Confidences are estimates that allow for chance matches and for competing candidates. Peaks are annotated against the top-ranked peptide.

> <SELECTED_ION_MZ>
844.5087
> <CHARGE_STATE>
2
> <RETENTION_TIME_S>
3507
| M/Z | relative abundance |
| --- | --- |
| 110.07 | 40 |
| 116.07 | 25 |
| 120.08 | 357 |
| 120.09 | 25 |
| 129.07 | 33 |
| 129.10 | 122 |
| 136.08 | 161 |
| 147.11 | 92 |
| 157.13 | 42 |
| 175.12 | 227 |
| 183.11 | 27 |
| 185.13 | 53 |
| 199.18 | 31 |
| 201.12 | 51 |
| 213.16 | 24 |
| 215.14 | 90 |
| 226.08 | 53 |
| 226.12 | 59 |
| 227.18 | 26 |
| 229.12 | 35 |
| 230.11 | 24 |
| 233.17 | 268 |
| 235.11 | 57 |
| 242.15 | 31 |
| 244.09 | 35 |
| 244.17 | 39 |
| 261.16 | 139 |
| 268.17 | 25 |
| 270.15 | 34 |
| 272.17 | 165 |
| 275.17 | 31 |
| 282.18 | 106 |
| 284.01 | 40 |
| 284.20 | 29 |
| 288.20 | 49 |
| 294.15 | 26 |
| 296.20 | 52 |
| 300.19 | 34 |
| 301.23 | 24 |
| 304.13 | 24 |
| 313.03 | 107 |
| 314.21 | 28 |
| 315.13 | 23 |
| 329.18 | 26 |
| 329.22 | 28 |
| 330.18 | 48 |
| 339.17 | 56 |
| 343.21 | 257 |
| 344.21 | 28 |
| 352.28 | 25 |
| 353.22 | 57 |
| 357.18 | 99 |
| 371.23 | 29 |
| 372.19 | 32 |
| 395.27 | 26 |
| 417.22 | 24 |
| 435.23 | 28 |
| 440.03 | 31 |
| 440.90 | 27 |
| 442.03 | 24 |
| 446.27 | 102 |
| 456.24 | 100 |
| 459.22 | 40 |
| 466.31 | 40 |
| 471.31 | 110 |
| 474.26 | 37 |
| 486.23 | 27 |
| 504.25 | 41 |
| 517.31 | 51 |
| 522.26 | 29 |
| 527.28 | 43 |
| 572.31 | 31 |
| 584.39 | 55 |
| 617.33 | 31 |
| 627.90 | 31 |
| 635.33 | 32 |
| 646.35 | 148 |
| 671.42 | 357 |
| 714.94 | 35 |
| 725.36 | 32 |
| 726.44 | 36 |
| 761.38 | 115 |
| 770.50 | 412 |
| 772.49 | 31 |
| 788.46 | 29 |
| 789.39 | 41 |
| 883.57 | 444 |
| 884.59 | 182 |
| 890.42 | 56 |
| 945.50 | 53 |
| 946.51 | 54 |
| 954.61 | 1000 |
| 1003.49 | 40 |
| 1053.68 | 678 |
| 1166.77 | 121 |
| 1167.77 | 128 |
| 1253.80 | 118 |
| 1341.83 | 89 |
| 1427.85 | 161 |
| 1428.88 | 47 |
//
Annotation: 175.12 (y1), 272.17 (y2), 343.21 (y3), 471.31 (y4), 584.39 (y5), 671.42 (y6), 770.50 (y7), 883.57 (y8), 954.61 (y9), 1053.68 (y10), 1166.77 (y11), 1253.80 (y12), 1427.85 (y14), 261.16 (b2), 435.23 (b4), 522.26 (b5), 635.33 (b6), 330.18 (b3-H2O), 417.22 (b4-H2O), 504.25 (b5-H2O), 617.33 (b6-H2O), 233.17 (a2), 157.13 (int(AI-CO)), 183.11 (int(SL-H2O)), 185.13 (int(AI)), 201.12 (int(SL)), 213.16 (int(LV)), 235.11 (int(FS)), 282.18 (int(SLV-H2O)), 284.20 (int(LVA)), 300.19 (int(SLV)), 120.08 (F immonium), 1167.77 (y11 isotope)
Best hit: LFSSSLVAIVSLKAPR (prob. 99%)
Mods: none
Chemical formula: C78H134N20O21
Precursor mass error: -0.2 ppm
Organism: Homo sapiens
Precursor neutral mass: 1687.003 Da
Residues whose order the peaks leave open: L1-F2

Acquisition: Species: Homo sapiens. The digesting enzyme was trypsin. MS/MS fragmentation: HCD.